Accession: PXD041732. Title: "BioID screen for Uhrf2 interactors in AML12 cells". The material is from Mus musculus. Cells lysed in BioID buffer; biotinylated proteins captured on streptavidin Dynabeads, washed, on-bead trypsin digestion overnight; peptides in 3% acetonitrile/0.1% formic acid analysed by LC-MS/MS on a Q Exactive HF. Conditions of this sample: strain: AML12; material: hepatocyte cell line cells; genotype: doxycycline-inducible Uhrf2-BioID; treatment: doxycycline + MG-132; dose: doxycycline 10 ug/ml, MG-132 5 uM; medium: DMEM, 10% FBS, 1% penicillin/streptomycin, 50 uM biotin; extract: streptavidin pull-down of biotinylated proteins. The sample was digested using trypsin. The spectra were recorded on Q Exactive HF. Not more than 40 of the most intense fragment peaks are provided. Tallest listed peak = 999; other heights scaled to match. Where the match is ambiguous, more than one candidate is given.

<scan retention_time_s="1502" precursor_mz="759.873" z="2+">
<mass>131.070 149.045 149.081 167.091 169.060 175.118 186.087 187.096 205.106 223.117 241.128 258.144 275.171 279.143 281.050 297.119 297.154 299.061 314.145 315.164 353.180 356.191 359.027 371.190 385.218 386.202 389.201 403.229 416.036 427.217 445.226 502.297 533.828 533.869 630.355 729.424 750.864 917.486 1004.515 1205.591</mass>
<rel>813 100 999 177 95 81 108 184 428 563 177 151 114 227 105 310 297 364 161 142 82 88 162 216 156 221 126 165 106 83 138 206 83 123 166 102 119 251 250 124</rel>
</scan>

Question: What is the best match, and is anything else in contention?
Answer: QGQSNSGMVQVQQK
Match confidence: very high
Next best: n/a

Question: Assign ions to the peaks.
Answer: b2-17 at 169.060, b2 at 186.087, y2-17 at 258.144, y2 at 275.171, b3-17 at 297.119, b3 at 314.145, QVQ internal at 356.191, y3-18 at 385.218, y3-17 at 386.202, y3 at 403.229, y4 at 502.297, y5 at 630.355, y6 at 729.424, parent-18^2 at 750.864, y8 at 917.486, y9 at 1004.515, y11 at 1205.591

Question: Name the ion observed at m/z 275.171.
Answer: m/z 275.171 is due to y2, that is, the last 2 residues (QK), charge 1+.